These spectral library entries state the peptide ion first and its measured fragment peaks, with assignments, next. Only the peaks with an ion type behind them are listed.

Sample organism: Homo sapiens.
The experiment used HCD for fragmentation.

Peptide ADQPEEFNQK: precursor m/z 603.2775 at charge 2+
[
• 129.103 — 1.0 y1-H2O
• 130.087 — 1.7 y1-NH3
• 147.113 — 3.9 y1
• 159.077 — 6.3 a2
• 187.072 — 26.2 b2
• 209.093 — 4.3 int(PE-H2O)
• 227.104 — 1.4 int(PE)
• 241.083 — 1.5 int(EE-H2O)
• 244.093 — 8.3 int(DQ)
• 258.146 — 1.6 y2-NH3
• 259.093 — 1.7 int(EE)
• 275.173 — 2.9 y2
• 287.137 — 1.5 a3
• 297.121 — 3.6 b3-H2O
• 298.105 — 4.4 b3-NH3
• 315.132 — 20.0 b3
• 338.136 — 1.7 int(PEE-H2O)
• 356.147 — 3.0 int(PEE)
• 372.190 — 1.8 y3-NH3
• 389.216 — 12.4 y3
• 446.214 — 5.3 y7^2+
• 501.238 — 4.1 y8-H2O^2+
• 519.264 — 1.1 y4-NH3
• 536.285 — 16.1 y4
• 665.328 — 7.2 y5
• 745.324 — 1.4 int(PEEFNQ)
• 776.362 — 1.7 y6-H2O
• 794.372 — 6.5 y6
• 873.410 — 3.6 y7-H2O
• 874.403 — 5.1 y7-NH3
• 891.425 — 100.0 y7
• 1002.464 — 4.4 y8-NH3
]
Reliability: 99%

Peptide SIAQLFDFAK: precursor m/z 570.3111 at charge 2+
[
• 120.082 — 3.3 imm. F
• 147.113 — 3.3 y1
• 173.129 — 100.0 a2
• 200.103 — 16.1 int(AQ)
• 201.124 — 42.2 b2
• 218.152 — 3.6 y2
• 313.186 — 3.1 int(IAQ)
• 365.219 — 15.7 y3
• 425.724 — 6.5 y7-H2O^2+
• 480.246 — 13.8 y4
• 627.313 — 18.0 y5
• 740.398 — 37.1 y6
• 851.431 — 12.1 y7-NH3
• 868.450 — 5.3 y7
• 939.498 — 55.8 y8
]
Reliability: 99%